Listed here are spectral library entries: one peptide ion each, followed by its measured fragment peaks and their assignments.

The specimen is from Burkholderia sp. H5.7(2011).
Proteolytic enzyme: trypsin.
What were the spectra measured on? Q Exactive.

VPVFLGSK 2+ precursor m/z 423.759
70.066 68 imm P
72.082 82 imm V
74.061 4
84.045 2
84.081 10 imm K-NH3
86.097 29 imm L/I
88.040 1
98.060 1
101.071 1
110.072 3
120.081 5 imm F
127.087 1
129.103 11 y1-H2O+
130.086 4 y1-NH3+
136.076 1
141.102 3
143.118 4
147.113 7 y1+
159.092 2
169.134 54 a2+
175.120 6
197.129 35 b2+
201.123 1
208.952 1
208.975 2
234.146 4 y2+
247.144 2 int VF
272.175 3
288.203 5
291.166 15 y3+
303.675 1
344.197 11 int PVF
365.218 3 y7-H2O++
374.224 100 y7++
384.224 1
404.251 15 y4+
405.209 1
457.276 3
473.286 3
474.288 4
514.302 2 int PVFLG
518.258 2
551.320 62 y5+
552.240 2
583.323 2
632.371 1
650.388 39 y6+
747.441 25 y7+
Probability: 0.99

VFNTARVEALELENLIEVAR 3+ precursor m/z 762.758
157.134 12
175.120 36 y1+
186.124 40
199.182 7
201.124 13
214.120 19
215.140 20 int LE-CO
219.150 39 a2+
228.135 13 int NL
229.120 13 y4-NH3++
243.134 28 int LE
244.094 6 int EN
246.157 19 y2+
247.144 22 b2+
315.166 20
343.161 14
345.225 23 y3+
357.177 17 int LEN
402.245 19
474.268 63 y4+
494.765 15 b9++
515.333 24
587.353 100 y5+
615.828 17 b11++
628.418 33
700.436 31 y6+
742.381 7
757.461 51
814.481 79 y7+
850.449 16 b15++
869.929 20
870.565 29
884.436 11
889.450 16
917.488 30 b8+
926.466 31
926.951 21
927.494 6
941.581 21
943.525 60 y8+
944.511 18
954.492 11
977.428 6
984.521 22
988.525 59 b9+
990.499 20
990.985 19
1012.041 16 b18-H2O++
1012.529 12 b18-NH3++
1014.556 13
1020.562 44 y18++
1054.519 7
1055.011 11
1056.615 38 y9+
1057.603 14
1068.611 38
1090.030 10
1090.535 15
1094.085 13 y19++
1101.606 52 b10+
1102.624 20
1185.649 21 y10+
1230.647 92 b11+
1343.730 13 b12+
Probability: 0.99

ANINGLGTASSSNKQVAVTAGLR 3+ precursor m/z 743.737
169.060 28 b2-NH3+
175.119 8 y1+
186.087 90 b2+
200.139 7
207.920 33
299.171 8 b3+
303.645 8
303.680 15
453.205 9 b5-NH3+
517.308 9 y5+
521.270 7
616.379 8 y6+
687.411 51 y7+
709.389 8 y14++
786.479 23 y8+
815.429 12 y17-NH3++
823.947 100 y17++
880.481 28 y18++
909.000 55 y19++
909.490 27
914.539 13 y9+
958.005 9
966.013 60 y20++
966.994 8
1022.548 11 y21++
1023.064 8
1243.677 8
1330.735 8 y13+
Probability: 0.99